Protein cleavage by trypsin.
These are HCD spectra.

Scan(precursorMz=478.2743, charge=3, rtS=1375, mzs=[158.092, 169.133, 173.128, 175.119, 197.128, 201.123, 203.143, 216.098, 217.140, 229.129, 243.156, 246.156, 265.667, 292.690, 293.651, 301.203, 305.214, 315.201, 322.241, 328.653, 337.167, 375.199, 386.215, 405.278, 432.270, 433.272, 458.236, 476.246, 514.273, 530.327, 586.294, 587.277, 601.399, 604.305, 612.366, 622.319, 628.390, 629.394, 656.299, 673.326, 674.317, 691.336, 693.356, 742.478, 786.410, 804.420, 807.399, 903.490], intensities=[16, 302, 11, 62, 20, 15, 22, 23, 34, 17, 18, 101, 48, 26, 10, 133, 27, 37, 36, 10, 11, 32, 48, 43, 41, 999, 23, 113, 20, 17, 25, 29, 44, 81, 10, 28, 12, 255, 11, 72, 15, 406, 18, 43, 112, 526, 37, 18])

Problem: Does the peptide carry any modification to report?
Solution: Yes, the peptide carries a TMTpro tag on the N-terminus.

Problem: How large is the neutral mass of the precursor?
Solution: 1431.801 Da, which is the difference m/z − 1.00728 multiplied by 3.

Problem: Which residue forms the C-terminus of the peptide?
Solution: Arginine, i.e. R.

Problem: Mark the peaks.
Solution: 175.119 [y1] | 246.156 [y2] | 375.199 [y3] | 476.246 [y4] | 604.305 [y5] | 691.336 [y6] | 804.420 [y7] | 903.490 [y8] | 433.272 [b1] | 530.327 [b2] | 629.394 [b3] | 742.478 [b4] | 158.092 [y1-NH3] | 229.129 [y2-NH3] | 458.236 [y4-H2O] | 586.294 [y5-H2O] | 587.277 [y5-NH3] | 293.651 [y5-H2O^2] | 673.326 [y6-H2O] | 674.317 [y6-NH3] | 337.167 [y6-H2O^2] | 786.410 [y7-H2O] | 612.366 [b3-NH3] | 405.278 [a1] | 601.399 [a3] | 169.133 [PV-CO internal] | 173.128 [LS-CO internal] | 197.128 [PV internal] | 201.123 [LS internal] | 216.098 [SQ internal] | 305.214 [cleaved tag]

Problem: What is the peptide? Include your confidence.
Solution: (+304.21)-QPVLSQTEAR
Estimated probability: 99%
Looks chimeric with: (+304.21)-MEGANIQPNR, 3+, precursor 478.59. Ions: 386.215 [y3] | 514.273 [y4] | 622.319 [b3] | 693.356 [b4] | 807.399 [b5]